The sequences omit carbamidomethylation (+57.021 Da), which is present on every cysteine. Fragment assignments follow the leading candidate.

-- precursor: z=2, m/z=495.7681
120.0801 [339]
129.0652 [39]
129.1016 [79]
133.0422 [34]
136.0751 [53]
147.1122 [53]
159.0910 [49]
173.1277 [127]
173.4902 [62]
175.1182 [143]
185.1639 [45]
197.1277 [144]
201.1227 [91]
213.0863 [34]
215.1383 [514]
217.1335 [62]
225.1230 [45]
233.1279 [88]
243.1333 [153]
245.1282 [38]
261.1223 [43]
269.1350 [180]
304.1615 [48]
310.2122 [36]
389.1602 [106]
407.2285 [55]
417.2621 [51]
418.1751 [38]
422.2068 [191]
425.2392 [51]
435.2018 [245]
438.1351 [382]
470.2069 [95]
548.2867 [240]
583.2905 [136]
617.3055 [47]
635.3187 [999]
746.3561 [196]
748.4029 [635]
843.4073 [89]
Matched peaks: 175.1182 y1 | 304.1615 y2 | 435.2018 y3 | 548.2867 y4 | 635.3187 y5 | 748.4029 y6 | 243.1333 b2 | 418.1751 y3-NH3 | 617.3055 y5-H2O | 225.1230 b2-H2O | 425.2392 b4-H2O | 215.1383 a2 | 173.1277 int(IS-CO) | 201.1227 int(IS)
Proposed peptides: {"EIISLMER": "confident"}
Modifications: none
Chemical formula: C42H75N11O14S
Calculated mass: 989.5216 Da
Backbone bonds with an ion: 6 of 7
Species: Mus musculus
Precursor neutral mass: 989.522 Da
Residues whose order the peaks leave open: E1-I2

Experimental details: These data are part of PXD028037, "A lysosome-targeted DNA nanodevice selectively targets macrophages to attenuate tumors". Organism: Mus musculus. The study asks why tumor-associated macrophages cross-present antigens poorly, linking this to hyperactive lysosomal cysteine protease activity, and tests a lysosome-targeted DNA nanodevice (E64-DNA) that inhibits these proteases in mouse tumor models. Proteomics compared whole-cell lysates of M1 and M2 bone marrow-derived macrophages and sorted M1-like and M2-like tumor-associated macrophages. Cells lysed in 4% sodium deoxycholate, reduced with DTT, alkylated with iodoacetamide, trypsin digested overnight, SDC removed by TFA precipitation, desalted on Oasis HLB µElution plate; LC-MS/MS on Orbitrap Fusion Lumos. Proteolytic enzyme: trypsin. Spectra were recorded on Orbitrap Fusion Lumos using HCD fragmentation.